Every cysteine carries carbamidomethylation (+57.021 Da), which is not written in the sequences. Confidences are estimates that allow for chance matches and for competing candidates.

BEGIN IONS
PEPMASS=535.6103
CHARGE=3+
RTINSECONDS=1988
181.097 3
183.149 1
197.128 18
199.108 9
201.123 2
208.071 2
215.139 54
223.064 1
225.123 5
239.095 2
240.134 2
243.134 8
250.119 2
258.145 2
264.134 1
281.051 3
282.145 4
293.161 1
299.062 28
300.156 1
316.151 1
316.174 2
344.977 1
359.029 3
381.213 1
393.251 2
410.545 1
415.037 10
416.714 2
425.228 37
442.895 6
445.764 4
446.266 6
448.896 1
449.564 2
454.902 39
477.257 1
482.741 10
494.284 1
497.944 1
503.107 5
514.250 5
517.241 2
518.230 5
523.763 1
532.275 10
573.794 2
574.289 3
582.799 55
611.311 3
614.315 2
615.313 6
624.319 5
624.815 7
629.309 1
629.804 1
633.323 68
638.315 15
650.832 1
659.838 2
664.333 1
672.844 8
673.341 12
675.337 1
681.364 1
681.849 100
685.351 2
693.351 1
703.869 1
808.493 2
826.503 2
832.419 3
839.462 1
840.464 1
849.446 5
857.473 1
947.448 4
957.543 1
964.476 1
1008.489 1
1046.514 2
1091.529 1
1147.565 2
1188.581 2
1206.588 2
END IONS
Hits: {"ELPTTVDFAHYRR": "confident, 99%"}
Elemental formula: C72H109N21O21; Intensity explained: 74%; Neutral mass: 1603.809 Da; Residues the ladder does not order: E1-L2, F8-A9, Y11-R13
Peak labels: [(181.097, "internal PT-H2O"), (199.108, "internal PT"), (201.123, "internal TV"), (215.139, "a2"), (225.123, "b2-H2O"), (243.134, "b2"), (282.145, "internal PTT-H2O"), (300.156, "internal PTT"), (316.151, "internal TVD"), (316.174, "y4 2+"), (416.714, "y6-NH3 2+"), (425.228, "y6 2+"), (454.902, "y11 3+"), (477.257, "y3-NH3"), (482.741, "y7 2+"), (494.284, "y3"), (514.250, "internal PTTVD"), (523.763, "y8-NH3 2+"), (532.275, "y8 2+"), (573.794, "y9-H2O 2+"), (574.289, "y9-NH3 2+"), (582.799, "y9 2+"), (614.315, "y4-NH3"), (624.319, "y10-H2O 2+"), (624.815, "y10-NH3 2+"), (633.323, "y10 2+"), (672.844, "y11-H2O 2+"), (673.341, "y11-NH3 2+"), (681.849, "y11 2+"), (685.351, "y5-NH3"), (832.419, "y6-NH3"), (849.446, "y6"), (947.448, "y7-NH3"), (964.476, "y7"), (1046.514, "y8-NH3"), (1147.565, "y9-NH3")]

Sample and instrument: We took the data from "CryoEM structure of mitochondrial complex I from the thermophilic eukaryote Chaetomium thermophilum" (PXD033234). The specimen is from Thermochaetoides thermophila. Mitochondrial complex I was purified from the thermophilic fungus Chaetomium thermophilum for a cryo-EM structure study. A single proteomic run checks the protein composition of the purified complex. Recorded for this sample: material: purified mitochondrial complex I. For digestion, trypsin was used. The instrument in this experiment was Orbitrap Fusion Lumos; ions were fragmented by HCD.